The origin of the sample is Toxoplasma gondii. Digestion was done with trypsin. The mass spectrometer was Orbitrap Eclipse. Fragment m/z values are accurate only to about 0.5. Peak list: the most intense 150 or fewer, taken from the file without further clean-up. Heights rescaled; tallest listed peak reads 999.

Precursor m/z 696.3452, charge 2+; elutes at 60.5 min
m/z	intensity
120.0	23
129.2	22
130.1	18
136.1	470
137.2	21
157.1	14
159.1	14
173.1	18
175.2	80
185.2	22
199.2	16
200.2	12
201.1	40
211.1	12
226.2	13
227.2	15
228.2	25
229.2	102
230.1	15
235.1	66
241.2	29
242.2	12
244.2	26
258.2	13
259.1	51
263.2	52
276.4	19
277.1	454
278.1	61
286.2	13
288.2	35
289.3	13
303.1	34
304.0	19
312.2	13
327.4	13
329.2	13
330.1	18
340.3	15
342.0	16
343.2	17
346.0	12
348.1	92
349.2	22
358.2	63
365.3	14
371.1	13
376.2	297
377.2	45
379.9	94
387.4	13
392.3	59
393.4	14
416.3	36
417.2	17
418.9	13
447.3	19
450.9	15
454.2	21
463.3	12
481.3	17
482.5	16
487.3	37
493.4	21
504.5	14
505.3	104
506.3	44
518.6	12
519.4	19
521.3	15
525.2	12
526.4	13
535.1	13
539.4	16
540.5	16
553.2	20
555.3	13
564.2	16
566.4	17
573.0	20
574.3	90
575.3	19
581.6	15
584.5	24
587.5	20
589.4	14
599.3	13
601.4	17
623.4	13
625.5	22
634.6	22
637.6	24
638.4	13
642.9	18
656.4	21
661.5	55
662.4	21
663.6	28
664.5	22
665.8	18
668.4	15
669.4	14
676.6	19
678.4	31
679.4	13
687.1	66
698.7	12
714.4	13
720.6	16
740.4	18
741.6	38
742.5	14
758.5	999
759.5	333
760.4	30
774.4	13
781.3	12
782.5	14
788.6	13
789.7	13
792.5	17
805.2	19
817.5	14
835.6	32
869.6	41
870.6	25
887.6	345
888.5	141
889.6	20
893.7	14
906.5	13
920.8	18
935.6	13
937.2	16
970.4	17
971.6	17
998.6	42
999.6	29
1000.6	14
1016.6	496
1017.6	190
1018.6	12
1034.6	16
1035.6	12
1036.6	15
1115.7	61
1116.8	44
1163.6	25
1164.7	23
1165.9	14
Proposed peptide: [Acetyl]-AYVEEPSSALQR [very strong]
Modifications: acetylation on the N-terminus
Molecular formula: C60H94N16O22
Calculated monoisotopic mass: 1390.6729 Da
Share of listed intensity explained: 66%
Backbone bonds with an ion: 9 of 11
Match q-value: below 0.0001
Protein's organism: Toxoplasma gondii
Measured neutral mass: 1390.676 Da
Labelled peaks:
y1+	175.2
y2+	303.1
y3+	416.3
y5+	574.3
y6+	661.5
y7+	758.5
y7++	379.9
y8+	887.6
y9+	1016.6
y10+	1115.7
b2+	277.1
b3+	376.2
b4+	505.3
y8-H2O+	869.6
y9-H2O+	998.6
b2-H2O+	259.1
b3-H2O+	358.2
a3+	348.1
immonium Y	136.1
b3+ M+1	377.2
b4+ M+1	506.3
y5+ M+1	575.3
y6+ M+1	662.4
y7+ M+1	759.5
y8+ M+1	888.5
y9+ M+1	1017.6
y10+ M+1	1116.8